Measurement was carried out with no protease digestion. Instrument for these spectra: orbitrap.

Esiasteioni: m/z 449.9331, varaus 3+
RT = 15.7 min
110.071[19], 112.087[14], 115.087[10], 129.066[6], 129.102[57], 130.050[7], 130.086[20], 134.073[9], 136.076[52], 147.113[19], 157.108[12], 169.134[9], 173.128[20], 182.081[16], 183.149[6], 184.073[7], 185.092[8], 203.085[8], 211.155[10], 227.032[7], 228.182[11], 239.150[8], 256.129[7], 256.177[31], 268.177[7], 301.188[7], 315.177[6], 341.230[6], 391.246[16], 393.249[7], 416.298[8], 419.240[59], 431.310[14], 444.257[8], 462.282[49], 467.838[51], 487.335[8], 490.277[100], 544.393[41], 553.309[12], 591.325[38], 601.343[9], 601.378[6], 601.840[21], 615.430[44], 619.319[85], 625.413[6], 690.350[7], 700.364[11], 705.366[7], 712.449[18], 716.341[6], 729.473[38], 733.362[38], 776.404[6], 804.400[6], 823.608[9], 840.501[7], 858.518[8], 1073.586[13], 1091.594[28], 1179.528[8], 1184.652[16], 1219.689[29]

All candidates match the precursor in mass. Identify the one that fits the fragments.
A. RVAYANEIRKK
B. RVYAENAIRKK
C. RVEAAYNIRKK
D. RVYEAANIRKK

B: RVYAENAIRKK. Looking at matched b and y ions, we get 9 for A, 14 for B, 8 for C and 11 for D.

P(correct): 0.99
Fragment annotation: immonium R-NH3 112.09; y1-H2O 129.10; y1-NH3 130.09; immonium Y 136.08; y1 147.11; a2 228.18; b2-NH3 239.15; b2 256.18; AIR internal 341.23; a3 391.25; b3 419.24; y3 431.31; precursor-NH3^3 444.26; a4 462.28; b4 490.28; y4 544.39; a5 591.33; b10^2 601.34; y5 615.43; b5 619.32; a6 705.37; y6-NH3 712.45; b6-NH3 716.34; y6 729.47; b6 733.36; a7 776.40; b7 804.40; y7-H2O 840.50; y7 858.52; b9 1073.59; b10-NH3 1184.65